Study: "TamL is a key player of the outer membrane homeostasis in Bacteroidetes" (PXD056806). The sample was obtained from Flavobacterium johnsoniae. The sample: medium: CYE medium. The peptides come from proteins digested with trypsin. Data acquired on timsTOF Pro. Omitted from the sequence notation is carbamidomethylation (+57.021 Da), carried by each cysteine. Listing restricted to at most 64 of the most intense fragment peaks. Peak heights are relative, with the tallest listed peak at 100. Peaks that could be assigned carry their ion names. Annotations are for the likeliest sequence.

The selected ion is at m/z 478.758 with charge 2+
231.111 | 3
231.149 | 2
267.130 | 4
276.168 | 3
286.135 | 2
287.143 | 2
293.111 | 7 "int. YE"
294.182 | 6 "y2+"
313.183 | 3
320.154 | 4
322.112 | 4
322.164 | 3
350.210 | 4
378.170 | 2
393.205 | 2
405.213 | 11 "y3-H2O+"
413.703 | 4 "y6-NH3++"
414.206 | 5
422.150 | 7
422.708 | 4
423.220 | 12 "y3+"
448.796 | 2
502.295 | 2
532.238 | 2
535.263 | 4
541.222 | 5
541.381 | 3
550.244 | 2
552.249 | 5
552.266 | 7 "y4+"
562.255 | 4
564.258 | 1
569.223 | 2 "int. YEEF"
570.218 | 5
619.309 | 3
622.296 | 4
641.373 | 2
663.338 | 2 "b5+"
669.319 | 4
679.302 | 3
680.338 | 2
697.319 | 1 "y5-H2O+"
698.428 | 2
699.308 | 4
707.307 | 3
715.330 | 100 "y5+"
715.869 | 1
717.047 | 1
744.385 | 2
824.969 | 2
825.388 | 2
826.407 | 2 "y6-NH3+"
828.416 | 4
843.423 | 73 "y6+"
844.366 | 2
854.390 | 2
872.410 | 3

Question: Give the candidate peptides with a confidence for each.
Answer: IKYEEFK
P(correct): 0.99
Also possible: n/a

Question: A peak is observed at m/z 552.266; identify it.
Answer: m/z 552.266 corresponds to y4+, i.e. the last 4 residues (EEFK), charge 1+.

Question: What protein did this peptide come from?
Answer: Lipoprotein (SAMN05444388_102581, A0A1M5JKR2), residues 90 to 96.

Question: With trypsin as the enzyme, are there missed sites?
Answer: 1, after K2.

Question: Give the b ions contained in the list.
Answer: b5.